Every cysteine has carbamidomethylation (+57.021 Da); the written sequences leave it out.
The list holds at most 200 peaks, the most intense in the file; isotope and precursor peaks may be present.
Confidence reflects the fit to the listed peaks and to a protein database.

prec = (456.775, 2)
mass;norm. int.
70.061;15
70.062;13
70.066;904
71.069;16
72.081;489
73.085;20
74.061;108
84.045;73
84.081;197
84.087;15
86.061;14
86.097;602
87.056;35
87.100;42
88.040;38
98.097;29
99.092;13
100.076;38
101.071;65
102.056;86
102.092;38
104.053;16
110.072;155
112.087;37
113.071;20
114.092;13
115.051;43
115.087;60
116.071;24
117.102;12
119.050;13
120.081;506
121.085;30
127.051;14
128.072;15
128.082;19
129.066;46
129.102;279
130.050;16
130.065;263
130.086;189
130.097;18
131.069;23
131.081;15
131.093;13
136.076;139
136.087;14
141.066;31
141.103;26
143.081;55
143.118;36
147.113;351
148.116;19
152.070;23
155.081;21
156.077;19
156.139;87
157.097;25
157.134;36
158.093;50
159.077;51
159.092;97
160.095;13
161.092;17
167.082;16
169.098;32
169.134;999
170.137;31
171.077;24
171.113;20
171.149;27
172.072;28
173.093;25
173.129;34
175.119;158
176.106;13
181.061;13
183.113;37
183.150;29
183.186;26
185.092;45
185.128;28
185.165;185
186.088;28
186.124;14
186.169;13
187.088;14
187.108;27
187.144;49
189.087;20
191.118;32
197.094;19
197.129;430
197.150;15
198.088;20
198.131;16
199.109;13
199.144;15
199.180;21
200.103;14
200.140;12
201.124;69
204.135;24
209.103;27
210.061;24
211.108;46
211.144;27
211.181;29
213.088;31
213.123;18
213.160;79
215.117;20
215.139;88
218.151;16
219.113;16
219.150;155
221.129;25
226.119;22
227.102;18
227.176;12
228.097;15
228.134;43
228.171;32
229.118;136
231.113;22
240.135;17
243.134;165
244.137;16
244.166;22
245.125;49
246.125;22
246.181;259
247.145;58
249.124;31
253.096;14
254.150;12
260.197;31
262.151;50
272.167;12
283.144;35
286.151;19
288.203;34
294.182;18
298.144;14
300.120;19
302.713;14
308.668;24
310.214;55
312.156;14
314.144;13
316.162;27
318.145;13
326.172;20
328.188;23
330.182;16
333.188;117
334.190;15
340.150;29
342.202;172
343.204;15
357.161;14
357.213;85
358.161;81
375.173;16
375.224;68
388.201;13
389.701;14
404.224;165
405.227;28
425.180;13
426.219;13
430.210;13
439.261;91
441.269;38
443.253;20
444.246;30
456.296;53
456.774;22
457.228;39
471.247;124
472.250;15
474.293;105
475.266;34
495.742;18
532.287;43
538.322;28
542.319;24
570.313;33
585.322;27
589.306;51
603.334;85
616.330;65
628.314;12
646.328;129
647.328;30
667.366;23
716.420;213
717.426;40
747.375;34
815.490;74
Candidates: {"PVIEVEVK": 0.90}
Modified residues: none; Chemical formula: C42H73N9O13; Monoisotopic mass: 911.5328 Da; Matched intensity: 56%; Bond coverage: 7 of 7; Measured neutral mass: 911.535 Da; Order not fixed by the main ion series: none
What each peak is:
imm. P 70.066
imm. P+i 71.069
imm. V 72.081
imm. V+i 73.085
imm. E-H2O 84.045
imm. K-NH3 84.081
imm. L/I 86.097
imm. L/I+i 87.100
imm. E 102.056
y1-H2O 129.102
y1-NH3 130.086
y1 147.113
y1+i 148.116
a2 169.134
a2+i 170.137
int(VI-CO) 185.165
int(VI-CO)+i 186.169
b2 197.129
b2+i 198.131
int(EV-CO) 201.124
int(EV-H2O) 211.108
int(VI) 213.160
int(IE-CO) 215.139
y2-H2O 228.171
int(EV) 229.118
int(IE) 243.134
int(IE)+i 244.137
y2 246.181
b3 310.214
int(VEV) 328.188
int(EVE-H2O) 340.150
int(VIE) 342.202
int(VIE)+i 343.204
y3-H2O 357.213
int(EVE) 358.161
y3 375.224
int(VIEV) 441.269
prec²⁺ 456.774
int(EVEV) 457.228
int(IEVE) 471.247
int(IEVE)+i 472.250
y4 474.293
b5 538.322
y5-H2O 585.322
y5 603.334
b6 667.366
y6 716.420
y6+i 717.426
y7 815.490

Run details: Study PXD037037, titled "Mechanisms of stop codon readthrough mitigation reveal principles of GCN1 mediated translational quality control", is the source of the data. Species in the dataset: Caenorhabditis elegans and Homo sapiens. Proteolysis: trypsin. Fragment spectra were generated by HCD and measured on Q Exactive HF.